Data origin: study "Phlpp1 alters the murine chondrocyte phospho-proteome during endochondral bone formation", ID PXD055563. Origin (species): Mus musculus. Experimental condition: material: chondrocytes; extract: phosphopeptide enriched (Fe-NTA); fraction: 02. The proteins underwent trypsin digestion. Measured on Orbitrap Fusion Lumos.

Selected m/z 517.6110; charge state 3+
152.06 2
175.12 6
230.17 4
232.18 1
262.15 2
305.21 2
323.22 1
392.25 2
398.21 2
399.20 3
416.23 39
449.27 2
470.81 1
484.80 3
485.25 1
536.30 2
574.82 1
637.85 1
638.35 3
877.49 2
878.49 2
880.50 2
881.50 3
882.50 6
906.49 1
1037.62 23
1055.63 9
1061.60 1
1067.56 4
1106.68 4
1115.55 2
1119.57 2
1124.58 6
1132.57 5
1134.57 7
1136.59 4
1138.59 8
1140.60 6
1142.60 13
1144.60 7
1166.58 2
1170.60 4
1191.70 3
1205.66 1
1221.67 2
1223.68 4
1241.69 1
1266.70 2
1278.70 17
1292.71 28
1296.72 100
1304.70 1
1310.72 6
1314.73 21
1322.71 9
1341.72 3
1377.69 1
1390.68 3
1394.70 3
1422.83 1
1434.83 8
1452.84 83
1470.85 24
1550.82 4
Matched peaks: 175.12 -> y1; 262.15 -> y2; 416.23 -> y4; 392.25 -> b1; 449.27 -> b2; 536.30 -> b3; 484.80 -> b4^2; 398.21 -> y4-18; 399.20 -> y4-17; 485.25 -> y5-98; 1061.60 -> y8-98; 1037.62 -> b5-98; 1191.70 -> b7-98; 1550.82 -> parent; 305.21 -> whole tag
Sequence: (tmtpro)-SGSK(tmtpro)S(ph)PGSR
Certainty: near certain, 99%
Other contenders: none
Mods: a TMTpro tag on the N-terminus, a TMTpro tag on K4 and phosphorylation on S5; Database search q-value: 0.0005; Source protein: Holliday junction recognition protein (Hjurp, Q6PG16); Residues: 445-453; Protein's organism: Mus musculus; Measured neutral mass: 1549.811 Da; Order not shown by the fragments: P6-G7